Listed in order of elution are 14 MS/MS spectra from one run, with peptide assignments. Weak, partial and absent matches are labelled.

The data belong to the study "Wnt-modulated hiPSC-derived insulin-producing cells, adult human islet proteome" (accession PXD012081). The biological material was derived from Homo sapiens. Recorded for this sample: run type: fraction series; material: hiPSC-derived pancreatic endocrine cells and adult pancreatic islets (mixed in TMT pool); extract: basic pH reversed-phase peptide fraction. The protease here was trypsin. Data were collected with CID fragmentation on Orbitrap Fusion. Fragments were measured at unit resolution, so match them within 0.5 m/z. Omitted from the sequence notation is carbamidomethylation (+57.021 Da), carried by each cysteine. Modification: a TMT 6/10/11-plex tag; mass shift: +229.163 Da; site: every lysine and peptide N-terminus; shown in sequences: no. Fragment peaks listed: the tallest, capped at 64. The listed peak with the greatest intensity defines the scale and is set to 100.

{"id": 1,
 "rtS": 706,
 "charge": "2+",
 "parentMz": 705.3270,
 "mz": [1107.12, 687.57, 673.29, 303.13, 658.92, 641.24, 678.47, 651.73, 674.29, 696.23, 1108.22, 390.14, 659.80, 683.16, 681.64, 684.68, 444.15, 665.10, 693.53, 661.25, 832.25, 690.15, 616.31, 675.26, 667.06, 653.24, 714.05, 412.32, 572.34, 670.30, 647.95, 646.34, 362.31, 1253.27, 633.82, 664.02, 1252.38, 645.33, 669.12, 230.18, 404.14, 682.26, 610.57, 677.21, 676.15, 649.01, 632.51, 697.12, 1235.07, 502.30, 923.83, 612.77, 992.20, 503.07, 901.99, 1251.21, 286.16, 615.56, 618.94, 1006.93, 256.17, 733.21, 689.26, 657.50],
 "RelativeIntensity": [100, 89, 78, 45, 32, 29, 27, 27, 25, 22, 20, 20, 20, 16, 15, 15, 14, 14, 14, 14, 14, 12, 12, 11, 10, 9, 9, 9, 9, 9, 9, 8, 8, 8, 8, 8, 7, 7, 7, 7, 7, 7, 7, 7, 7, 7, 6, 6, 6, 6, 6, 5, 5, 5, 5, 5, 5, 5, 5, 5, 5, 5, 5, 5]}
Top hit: GQACSVCDQR
Estimated confidence: confident, 98%
Other candidates: none in contention
Fragment matches: 286.16 [y2-NH3], 303.13 [y2], 646.34 [b4], 677.21 [y5], 696.23 [prec-H2O^2+], 733.21 [b5], 832.25 [b6], 992.20 [b7], 1107.12 [b8], 1108.22 [b8 isotope]

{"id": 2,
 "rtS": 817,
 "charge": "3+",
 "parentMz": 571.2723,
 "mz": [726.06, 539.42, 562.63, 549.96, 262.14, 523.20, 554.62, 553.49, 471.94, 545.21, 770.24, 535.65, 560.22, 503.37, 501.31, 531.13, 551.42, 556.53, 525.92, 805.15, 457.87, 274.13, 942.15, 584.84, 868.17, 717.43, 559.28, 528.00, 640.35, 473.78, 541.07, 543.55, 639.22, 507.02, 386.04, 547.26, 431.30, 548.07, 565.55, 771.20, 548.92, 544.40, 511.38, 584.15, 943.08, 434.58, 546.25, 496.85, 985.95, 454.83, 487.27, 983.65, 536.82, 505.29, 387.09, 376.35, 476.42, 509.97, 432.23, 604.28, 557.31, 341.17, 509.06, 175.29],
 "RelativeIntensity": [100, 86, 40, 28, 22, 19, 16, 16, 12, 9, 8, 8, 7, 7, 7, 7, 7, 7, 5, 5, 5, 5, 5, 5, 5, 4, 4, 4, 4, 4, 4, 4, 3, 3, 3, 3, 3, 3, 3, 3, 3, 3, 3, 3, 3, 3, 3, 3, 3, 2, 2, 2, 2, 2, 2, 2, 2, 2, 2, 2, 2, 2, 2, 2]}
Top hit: MDNSQHPQPADSR
Estimated confidence: confident, 98%
Other candidates: none in contention
Fragment matches: 262.14 [y2], 471.94 [b6^2+], 545.21 [y5], 546.25 [y5 isotope], 553.49 [y10-NH3^2+], 726.06 [b11^2+], 770.24 [y7], 771.20 [y7 isotope], 805.15 [b5]

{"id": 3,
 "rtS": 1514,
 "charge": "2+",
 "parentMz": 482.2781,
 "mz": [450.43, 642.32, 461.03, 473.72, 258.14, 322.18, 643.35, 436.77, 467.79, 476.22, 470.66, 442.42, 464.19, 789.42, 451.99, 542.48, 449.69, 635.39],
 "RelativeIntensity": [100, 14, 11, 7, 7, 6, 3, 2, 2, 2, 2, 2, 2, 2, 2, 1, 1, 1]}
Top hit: not identified

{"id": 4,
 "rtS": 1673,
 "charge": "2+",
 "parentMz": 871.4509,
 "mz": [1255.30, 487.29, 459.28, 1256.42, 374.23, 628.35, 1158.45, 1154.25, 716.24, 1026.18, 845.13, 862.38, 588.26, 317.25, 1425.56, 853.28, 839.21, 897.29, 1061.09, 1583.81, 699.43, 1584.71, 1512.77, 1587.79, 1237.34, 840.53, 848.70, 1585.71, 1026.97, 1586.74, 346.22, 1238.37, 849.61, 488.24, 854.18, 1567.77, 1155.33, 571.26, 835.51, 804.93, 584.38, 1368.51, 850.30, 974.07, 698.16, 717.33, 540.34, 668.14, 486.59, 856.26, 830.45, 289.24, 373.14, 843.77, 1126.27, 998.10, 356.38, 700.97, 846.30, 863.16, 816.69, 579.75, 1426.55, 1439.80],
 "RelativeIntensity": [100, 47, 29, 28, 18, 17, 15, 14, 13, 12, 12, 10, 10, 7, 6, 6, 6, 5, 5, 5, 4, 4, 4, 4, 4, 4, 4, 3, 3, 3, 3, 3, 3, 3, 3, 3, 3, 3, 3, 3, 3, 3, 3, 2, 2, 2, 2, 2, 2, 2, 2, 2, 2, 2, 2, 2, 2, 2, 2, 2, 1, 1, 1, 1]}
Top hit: SGLPPSEEQPTSQR
Estimated confidence: confident, 99%
Other candidates: none in contention
Fragment matches: 317.25 [b1], 346.22 [a2], 374.23 [b2], 459.28 [a3], 487.29 [b3], 488.24 [b3 isotope], 584.38 [b4], 588.26 [y5], 628.35 [y11^2+], 698.16 [y6-H2O], 716.24 [y6], 717.33 [y6 isotope], 845.13 [y7], 846.30 [y7 isotope], 862.38 [prec-H2O^2+], 897.29 [b7], 1026.18 [b8], 1154.25 [b9], 1155.33 [b9 isotope], 1158.45 [y10], 1237.34 [y11-H2O], 1255.30 [y11], 1256.42 [y11 isotope], 1368.51 [y12], 1425.56 [y13], 1426.55 [y13 isotope], 1567.77 [b13]

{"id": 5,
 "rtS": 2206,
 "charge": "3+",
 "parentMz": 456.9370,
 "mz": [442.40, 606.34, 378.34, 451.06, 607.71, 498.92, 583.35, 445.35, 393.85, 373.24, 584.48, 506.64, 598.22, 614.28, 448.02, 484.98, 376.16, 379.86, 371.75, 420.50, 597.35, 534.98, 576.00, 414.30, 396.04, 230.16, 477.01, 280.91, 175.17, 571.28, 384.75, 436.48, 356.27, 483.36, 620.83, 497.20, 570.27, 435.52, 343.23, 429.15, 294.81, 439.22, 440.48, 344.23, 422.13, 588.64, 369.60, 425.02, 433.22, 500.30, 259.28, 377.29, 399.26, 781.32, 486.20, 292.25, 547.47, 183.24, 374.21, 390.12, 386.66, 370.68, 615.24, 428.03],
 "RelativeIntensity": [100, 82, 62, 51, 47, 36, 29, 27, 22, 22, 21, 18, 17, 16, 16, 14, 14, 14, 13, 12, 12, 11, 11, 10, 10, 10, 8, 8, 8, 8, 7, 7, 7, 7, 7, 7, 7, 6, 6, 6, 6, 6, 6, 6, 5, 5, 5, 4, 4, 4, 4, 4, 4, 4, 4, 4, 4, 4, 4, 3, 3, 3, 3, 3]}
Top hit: RMAPTPIPTR
Estimated confidence: confident, 99%
Other candidates: none in contention
Fragment matches: 175.17 [y1], 292.25 [y5^2+], 373.24 [y3], 374.21 [y3 isotope], 393.85 [b5^2+], 442.40 [b6^2+], 451.06 [prec-H2O^3+], 498.92 [b7^2+], 500.30 [b2-NH3], 547.47 [b8^2+], 571.28 [b3-NH3], 583.35 [y5], 598.22 [b9^2+], 781.32 [y7]

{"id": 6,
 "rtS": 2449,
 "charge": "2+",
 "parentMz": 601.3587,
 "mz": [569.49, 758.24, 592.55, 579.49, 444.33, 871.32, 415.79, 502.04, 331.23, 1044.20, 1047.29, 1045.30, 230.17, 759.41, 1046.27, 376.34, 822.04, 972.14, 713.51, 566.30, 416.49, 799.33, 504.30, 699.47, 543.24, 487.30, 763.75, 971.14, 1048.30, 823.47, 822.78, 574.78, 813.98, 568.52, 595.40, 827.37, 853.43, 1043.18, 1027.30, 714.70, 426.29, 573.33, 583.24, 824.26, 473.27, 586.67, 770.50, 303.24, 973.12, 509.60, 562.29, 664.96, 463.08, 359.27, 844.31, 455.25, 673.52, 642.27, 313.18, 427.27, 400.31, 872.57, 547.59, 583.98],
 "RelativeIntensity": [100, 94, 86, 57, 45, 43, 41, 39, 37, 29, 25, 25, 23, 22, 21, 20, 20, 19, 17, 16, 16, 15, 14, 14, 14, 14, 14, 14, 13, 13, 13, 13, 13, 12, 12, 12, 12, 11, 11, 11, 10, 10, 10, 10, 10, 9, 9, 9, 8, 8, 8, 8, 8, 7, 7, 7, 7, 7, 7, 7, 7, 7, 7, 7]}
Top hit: TLPTAGTVGR
Estimated confidence: confident, 99%
Other candidates: none in contention
Fragment matches: 303.24 [a1], 313.18 [y3-H2O], 331.23 [y3 or b1], 416.49 [a2], 426.29 [b2-H2O], 444.33 [b2], 592.55 [prec-H2O^2+], 642.27 [b4], 713.51 [b5], 758.24 [y8], 759.41 [y8 isotope], 770.50 [b6], 853.43 [b7-H2O or y9-H2O], 871.32 [y9]

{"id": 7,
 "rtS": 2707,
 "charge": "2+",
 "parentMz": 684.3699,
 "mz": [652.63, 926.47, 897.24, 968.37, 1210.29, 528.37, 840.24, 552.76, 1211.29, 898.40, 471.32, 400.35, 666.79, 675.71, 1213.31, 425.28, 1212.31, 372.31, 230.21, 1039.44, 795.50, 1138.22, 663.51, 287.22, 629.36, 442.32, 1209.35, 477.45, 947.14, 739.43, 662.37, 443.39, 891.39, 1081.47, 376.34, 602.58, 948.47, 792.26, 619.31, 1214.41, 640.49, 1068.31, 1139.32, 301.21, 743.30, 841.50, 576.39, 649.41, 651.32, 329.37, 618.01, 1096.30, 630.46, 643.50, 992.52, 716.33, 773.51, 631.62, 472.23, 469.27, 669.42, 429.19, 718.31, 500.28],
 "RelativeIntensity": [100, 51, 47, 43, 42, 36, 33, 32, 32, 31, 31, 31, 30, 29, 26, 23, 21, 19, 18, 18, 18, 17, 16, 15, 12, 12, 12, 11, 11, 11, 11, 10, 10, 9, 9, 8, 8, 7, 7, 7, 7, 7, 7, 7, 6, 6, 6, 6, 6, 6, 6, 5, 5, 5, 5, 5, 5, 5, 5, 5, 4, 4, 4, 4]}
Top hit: no reliable match

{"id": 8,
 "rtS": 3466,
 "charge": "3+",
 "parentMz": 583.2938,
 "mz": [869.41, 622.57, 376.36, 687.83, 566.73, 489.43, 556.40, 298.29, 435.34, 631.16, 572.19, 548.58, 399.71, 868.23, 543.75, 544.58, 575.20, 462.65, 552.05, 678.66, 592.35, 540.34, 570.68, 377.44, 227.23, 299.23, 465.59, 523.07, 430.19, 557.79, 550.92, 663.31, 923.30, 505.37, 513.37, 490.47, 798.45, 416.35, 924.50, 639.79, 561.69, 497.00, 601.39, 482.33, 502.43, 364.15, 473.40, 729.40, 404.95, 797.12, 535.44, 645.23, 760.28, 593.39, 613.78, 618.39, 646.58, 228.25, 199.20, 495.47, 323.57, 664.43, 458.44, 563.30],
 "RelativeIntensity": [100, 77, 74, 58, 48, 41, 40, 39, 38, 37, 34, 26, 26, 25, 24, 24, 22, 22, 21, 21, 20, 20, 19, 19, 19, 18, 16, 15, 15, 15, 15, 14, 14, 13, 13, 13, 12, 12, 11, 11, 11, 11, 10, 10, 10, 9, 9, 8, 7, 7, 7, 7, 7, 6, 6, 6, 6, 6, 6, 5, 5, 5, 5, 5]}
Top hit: unknown

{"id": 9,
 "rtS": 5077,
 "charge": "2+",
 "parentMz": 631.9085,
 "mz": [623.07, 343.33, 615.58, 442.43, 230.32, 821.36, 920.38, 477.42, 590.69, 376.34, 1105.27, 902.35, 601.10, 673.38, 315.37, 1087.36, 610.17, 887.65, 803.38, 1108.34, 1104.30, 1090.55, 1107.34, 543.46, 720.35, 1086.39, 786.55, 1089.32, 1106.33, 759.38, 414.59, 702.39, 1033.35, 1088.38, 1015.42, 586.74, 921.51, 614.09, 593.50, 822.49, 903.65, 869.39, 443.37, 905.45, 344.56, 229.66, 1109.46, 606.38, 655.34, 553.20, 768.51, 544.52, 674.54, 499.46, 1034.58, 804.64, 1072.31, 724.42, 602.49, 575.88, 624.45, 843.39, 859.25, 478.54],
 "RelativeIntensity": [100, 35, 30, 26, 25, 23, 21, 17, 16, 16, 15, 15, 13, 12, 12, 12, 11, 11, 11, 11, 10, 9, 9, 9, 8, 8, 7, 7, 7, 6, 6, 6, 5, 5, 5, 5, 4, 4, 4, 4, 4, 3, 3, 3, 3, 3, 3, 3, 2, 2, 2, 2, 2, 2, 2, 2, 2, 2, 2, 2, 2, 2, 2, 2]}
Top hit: QTITLTK
Estimated confidence: likely, 65%
Other candidates: none in contention
Fragment matches: 376.34 [y1], 442.43 [b2-NH3], 443.37 [b2-NH3 isotope], 477.42 [y2], 478.54 [y2 isotope], 623.07 [prec-H2O^2+], 768.51 [b5-H2O], 786.55 [b5], 804.64 [y5], 887.65 [b6]

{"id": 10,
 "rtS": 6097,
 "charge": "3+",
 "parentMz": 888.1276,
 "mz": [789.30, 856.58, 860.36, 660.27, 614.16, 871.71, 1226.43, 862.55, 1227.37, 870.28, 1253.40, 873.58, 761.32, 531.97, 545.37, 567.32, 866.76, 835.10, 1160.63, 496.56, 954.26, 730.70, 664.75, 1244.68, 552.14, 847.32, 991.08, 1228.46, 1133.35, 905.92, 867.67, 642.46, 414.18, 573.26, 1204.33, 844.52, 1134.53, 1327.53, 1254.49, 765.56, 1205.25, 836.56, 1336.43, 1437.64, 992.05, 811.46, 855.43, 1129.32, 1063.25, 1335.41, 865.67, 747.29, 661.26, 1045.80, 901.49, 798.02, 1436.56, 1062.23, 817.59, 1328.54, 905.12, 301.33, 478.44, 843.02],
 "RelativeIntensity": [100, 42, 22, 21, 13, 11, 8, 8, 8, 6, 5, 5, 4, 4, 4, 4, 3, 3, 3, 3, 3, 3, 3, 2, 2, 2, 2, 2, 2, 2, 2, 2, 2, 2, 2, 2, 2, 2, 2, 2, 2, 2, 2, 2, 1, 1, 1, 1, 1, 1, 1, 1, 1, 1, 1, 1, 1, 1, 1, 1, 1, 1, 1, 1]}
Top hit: LTESSDEAAAMTPPEEELKR
Estimated confidence: confident, 99%
Other candidates: none in contention
Fragment matches: 545.37 [a3], 614.16 [y8^2+], 660.27 [b4], 661.26 [b4 isotope], 871.71 [b15-H2O^2+ or b15-NH3^2+], 1133.35 [b9], 1134.53 [b9 isotope], 1160.63 [y19^2+], 1226.43 [y8], 1227.37 [y8 isotope], 1244.68 [b19^2+]

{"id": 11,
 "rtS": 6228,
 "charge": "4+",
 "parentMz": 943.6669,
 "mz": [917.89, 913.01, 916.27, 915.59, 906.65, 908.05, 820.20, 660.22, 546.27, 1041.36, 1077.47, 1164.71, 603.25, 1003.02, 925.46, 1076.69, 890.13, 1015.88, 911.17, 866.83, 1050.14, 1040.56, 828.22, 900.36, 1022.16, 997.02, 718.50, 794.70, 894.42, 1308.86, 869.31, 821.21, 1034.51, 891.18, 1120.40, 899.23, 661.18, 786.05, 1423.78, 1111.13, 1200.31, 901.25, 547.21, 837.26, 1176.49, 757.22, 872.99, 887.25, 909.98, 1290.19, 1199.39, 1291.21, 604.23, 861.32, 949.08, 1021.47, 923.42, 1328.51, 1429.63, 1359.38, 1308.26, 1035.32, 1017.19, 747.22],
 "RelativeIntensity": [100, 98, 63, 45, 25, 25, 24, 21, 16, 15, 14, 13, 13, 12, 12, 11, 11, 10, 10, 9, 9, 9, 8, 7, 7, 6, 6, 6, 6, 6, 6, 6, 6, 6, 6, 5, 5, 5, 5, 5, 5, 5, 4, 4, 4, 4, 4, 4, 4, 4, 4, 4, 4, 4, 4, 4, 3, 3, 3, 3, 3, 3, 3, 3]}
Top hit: unassigned

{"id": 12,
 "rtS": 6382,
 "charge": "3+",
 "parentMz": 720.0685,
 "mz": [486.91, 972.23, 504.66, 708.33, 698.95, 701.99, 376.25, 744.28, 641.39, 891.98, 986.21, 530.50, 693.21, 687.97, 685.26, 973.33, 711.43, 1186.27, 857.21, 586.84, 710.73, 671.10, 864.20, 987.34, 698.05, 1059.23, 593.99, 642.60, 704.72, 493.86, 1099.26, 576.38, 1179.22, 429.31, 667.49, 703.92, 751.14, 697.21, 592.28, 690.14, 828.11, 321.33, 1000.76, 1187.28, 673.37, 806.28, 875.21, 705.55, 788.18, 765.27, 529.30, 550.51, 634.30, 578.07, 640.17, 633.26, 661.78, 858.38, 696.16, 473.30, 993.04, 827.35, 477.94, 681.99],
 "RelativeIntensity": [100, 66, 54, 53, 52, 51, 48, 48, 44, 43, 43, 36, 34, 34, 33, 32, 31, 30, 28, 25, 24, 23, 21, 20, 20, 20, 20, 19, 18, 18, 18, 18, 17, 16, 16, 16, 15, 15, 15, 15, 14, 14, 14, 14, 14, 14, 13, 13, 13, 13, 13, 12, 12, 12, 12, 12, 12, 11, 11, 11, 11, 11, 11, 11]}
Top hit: AVESGALELSPSFHQK
Estimated confidence: confident, 99%
Other candidates: none in contention
Fragment matches: 376.25 [y1], 493.86 [b8^2+], 529.30 [b3], 550.51 [b9^2+], 586.84 [y8^2+], 593.99 [b10^2+], 633.26 [b11-H2O^2+], 641.39 [y3], 673.37 [b5], 708.33 [y10^2+], 744.28 [b6], 788.18 [y4], 828.11 [b14^2+], 857.21 [b7], 858.38 [b7 isotope], 875.21 [y5], 891.98 [b15^2+], 972.23 [y6], 973.33 [y6 isotope], 986.21 [b8], 987.34 [b8 isotope], 1059.23 [y7], 1099.26 [b9], 1186.27 [b10], 1187.28 [b10 isotope]

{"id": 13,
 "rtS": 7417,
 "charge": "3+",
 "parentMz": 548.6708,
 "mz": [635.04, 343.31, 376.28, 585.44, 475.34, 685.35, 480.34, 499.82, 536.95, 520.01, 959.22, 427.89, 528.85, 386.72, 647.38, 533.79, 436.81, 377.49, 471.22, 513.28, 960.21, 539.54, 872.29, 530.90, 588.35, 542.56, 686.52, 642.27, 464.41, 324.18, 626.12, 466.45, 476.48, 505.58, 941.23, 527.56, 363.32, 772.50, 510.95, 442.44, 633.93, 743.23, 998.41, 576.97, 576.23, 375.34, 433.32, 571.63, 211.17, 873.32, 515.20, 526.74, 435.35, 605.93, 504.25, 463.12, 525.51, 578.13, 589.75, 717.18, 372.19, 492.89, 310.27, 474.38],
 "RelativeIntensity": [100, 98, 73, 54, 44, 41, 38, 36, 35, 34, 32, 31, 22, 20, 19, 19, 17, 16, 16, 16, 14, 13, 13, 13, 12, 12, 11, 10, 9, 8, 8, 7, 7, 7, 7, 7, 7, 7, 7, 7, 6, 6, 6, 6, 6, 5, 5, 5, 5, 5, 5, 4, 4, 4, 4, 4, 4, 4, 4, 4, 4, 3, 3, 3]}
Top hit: ALEVTESPLVK
Estimated confidence: confident, 99%
Other candidates: none in contention
Fragment matches: 343.31 [y4^2+], 372.19 [b5^2+], 376.28 [y1], 386.72 [y5^2+], 427.89 [b6-H2O^2+], 436.81 [b6^2+], 471.22 [b7-H2O^2+], 475.34 [y2], 476.48 [y2 isotope], 480.34 [b7^2+], 515.20 [a3], 520.01 [b8-H2O^2+], 528.85 [b8^2+], 585.44 [b9^2+], 588.35 [y3], 635.04 [b10^2+], 642.27 [b4], 685.35 [y4], 686.52 [y4 isotope], 743.23 [b5], 772.50 [y5], 872.29 [b6], 873.32 [b6 isotope], 959.22 [b7], 960.21 [b7 isotope]

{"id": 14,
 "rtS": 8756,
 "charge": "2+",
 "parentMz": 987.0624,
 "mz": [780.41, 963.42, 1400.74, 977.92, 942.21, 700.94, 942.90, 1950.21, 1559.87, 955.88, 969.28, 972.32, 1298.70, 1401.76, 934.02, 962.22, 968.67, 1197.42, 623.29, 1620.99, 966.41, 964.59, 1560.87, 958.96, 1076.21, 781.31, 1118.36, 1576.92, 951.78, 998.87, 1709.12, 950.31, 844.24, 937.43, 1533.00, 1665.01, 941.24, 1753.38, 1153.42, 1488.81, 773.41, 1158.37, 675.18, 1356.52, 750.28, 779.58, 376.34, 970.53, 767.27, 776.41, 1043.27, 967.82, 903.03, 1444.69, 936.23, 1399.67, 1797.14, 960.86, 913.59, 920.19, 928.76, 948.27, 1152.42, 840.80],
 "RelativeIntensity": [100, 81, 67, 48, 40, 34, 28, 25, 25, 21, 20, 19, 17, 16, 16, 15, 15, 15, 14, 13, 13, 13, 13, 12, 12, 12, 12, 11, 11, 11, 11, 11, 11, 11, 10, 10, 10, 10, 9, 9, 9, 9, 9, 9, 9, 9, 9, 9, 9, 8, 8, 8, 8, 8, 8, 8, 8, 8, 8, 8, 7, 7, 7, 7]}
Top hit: none found